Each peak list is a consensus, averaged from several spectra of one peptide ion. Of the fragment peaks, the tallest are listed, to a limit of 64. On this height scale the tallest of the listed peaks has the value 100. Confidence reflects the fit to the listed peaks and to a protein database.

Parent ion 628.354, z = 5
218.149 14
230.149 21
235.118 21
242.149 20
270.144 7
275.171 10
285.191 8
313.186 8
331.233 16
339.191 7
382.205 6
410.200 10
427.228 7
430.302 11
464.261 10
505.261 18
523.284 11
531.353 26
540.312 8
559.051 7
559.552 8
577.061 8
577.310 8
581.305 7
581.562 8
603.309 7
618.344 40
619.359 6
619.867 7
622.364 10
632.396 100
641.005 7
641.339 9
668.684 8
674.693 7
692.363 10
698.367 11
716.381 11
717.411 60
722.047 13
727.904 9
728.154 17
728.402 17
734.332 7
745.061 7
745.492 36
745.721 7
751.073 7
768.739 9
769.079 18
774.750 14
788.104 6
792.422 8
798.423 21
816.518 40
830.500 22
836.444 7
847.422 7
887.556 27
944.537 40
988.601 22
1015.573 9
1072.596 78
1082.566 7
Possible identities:
1. TKPHVNVGTIGHVDH[+57.0215]GKTTLTAAITTVLAK 55%
2. TKPHVNVGTIGH[+57.0215]VDHGKTTLTAAITTVLAK 20%
3. TKPHVNVGTIGHVDHGK[+57.0215]TTLTAAITTVLAK 20%
Too few site-determining ions to place the modification firmly.
Assigned peaks (first sequence): {"y2": 218.15, "b2": 230.15, "internal PH": 235.12, "internal VNV": 313.19, "y3": 331.23, "b6^2+": 339.19, "y4": 430.30, "b4": 464.26, "y5": 531.35, "y6": 632.40, "b14^2+": 728.40, "y7": 745.49, "b21^3+": 751.07, "b22^3+": 774.75, "y23^3+": 788.10, "b23^3+": 798.42, "y8": 816.52, "y9": 887.56, "y10": 988.60}

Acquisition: Species of origin: Escherichia coli. Method used for fragmentation: HCD.